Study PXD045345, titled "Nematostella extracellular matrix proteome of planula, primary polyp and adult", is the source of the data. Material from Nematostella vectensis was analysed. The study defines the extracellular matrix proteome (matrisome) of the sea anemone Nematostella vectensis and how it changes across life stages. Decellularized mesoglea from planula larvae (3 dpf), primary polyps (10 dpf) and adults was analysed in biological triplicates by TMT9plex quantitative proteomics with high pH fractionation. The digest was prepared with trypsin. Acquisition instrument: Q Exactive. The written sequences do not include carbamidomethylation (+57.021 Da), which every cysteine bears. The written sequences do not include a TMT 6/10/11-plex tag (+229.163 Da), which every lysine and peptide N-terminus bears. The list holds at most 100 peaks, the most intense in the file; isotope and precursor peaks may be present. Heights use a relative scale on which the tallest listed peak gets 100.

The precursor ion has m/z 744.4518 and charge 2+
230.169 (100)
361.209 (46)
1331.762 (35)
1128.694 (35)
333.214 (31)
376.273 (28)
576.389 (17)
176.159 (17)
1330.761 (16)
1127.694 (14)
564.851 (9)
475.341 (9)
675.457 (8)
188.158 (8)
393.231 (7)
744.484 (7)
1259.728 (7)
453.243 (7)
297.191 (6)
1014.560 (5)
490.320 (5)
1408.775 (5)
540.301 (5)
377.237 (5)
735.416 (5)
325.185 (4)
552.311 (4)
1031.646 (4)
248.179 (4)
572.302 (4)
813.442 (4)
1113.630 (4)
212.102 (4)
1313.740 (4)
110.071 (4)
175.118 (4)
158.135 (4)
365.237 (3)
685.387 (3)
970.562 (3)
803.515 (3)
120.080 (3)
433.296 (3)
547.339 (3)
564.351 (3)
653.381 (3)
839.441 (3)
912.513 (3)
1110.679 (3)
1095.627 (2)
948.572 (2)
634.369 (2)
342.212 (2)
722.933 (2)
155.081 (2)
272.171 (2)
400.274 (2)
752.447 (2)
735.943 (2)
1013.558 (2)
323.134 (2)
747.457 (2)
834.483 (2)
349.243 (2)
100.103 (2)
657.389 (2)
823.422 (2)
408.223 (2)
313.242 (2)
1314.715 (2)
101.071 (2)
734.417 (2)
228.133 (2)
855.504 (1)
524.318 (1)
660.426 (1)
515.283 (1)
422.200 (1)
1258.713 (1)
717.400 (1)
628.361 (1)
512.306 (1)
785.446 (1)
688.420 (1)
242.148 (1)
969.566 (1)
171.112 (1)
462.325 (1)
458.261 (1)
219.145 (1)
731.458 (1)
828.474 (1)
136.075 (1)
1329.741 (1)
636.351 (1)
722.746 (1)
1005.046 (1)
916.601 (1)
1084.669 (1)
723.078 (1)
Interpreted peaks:
  376.273 y1
  475.341 y2
  576.389 y3
  675.457 y4
  803.515 y5
  916.601 y6
  1127.694 y9
  564.351 y9++
  361.209 b1
  458.261 b2
  515.283 b3
  572.302 b4
  685.387 b5
  813.442 b6
  912.513 b7
  1013.558 b8
  333.214 a1
  657.389 a5
  785.446 a6
  735.943 precursor-NH3++
  212.102 internal PGG
  228.133 internal GGL
  325.185 internal PGGL
  453.243 internal PGGLQ
  552.311 internal PGGLQV
  101.071 imm. Q
  230.169 cleaved tag
Top candidate: MPGGLQVTVK
Probability: 99%
Other candidates: none
Molecular formula: C61[13C]8H120N14[15N]2O17S
Calculated mass: 1486.8947 Da
Precursor error: -3.8 ppm
Explained intensity: 51%
Bond coverage: 9 of 9
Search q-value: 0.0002